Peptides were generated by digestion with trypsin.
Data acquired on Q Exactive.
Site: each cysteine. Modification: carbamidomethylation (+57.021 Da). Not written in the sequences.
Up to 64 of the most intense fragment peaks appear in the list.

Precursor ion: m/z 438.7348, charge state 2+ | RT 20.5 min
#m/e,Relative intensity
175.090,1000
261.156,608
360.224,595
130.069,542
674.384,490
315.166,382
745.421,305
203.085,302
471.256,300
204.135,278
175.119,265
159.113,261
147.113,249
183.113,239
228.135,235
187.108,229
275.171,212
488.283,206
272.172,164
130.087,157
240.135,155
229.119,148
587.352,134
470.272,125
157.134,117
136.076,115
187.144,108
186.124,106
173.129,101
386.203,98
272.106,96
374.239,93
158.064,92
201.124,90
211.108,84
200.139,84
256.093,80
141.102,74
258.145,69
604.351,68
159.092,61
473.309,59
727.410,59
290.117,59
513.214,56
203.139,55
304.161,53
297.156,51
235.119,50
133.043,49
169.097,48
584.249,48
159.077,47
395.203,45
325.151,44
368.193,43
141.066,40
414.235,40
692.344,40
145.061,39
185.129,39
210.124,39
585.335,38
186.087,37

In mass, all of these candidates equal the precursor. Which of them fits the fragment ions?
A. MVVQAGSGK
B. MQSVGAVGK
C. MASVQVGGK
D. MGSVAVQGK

Option C. Matched ions (b and y): 3 for A, 4 for B, 10 for C and 3 for D.

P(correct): 99%
Identified fragments: {"130.09": "y1-NH3", "141.07": "AS-H2O internal", "147.11": "y1", "159.08": "AS internal", "175.09": "a2", "186.12": "y2-H2O", "187.11": "y2-NH3", "200.14": "VQ-CO internal", "203.09": "b2", "204.14": "y2", "228.14": "VQ internal", "240.14": "ASV-H2O internal", "258.15": "ASV internal", "261.16": "y3", "272.11": "b3-H2O", "290.12": "b3", "297.16": "SVQ-H2O internal", "315.17": "SVQ internal", "360.22": "y4", "386.20": "ASVQ internal", "414.24": "SVQV internal", "471.26": "y5-NH3", "488.28": "y5", "587.35": "y6", "674.38": "y7", "727.41": "y8-H2O", "745.42": "y8"}